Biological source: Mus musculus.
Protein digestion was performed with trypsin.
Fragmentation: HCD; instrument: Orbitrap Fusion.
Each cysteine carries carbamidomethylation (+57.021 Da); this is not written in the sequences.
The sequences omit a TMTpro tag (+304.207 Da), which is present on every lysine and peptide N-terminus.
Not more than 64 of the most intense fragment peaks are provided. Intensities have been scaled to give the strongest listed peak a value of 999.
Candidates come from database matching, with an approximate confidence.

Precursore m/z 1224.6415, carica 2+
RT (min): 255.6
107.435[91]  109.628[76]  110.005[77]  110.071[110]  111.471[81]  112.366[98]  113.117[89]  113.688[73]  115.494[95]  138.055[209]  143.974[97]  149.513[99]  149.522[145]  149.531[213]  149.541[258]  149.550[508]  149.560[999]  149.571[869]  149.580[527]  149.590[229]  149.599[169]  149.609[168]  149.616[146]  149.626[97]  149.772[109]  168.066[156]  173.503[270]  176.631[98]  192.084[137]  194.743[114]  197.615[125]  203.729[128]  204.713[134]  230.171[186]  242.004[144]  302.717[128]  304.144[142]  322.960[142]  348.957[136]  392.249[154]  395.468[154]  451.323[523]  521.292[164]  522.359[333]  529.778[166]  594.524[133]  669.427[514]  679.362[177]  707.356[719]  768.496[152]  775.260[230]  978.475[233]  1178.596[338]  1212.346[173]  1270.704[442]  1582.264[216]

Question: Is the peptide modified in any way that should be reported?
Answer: The answer is no.

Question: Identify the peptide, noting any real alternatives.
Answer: SEGEPSSLSPEEFVFAK - 99%

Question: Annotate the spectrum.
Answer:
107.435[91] [?]  109.628[76] [?]  110.005[77] [?]  110.071[110] [?]  111.471[81] [?]  112.366[98] [?]  113.117[89] [?]  113.688[73] [?]  115.494[95] [?]  138.055[209] [?]  143.974[97] [?]  149.513[99] [?]  149.522[145] [?]  149.531[213] [?]  149.541[258] [?]  149.550[508] [?]  149.560[999] [?]  149.571[869] [?]  149.580[527] [?]  149.590[229] [?]  149.599[169] [?]  149.609[168] [?]  149.616[146] [?]  149.626[97] [?]  149.772[109] [?]  168.066[156] [?]  173.503[270] [?]  176.631[98] [?]  192.084[137] [?]  194.743[114] [?]  197.615[125] [?]  203.729[128] [?]  204.713[134] [?]  230.171[186] [?]  242.004[144] [?]  302.717[128] [?]  304.144[142] [?]  322.960[142] [?]  348.957[136] [?]  392.249[154] [b(1)]  395.468[154] [?]  451.323[523] [y(1)]  521.292[164] [b(2)]  522.359[333] [y(2)]  529.778[166] [?]  594.524[133] [?]  669.427[514] [y(3)]  679.362[177] [a(4)]  707.356[719] [b(4)]  768.496[152] [y(4)]  775.260[230] [?]  978.475[233] [b(7)]  1178.596[338] [b(9)]  1212.346[173] [?]  1270.704[442] [y(8)]  1582.264[216] [?]

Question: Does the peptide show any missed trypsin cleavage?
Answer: No missed sites.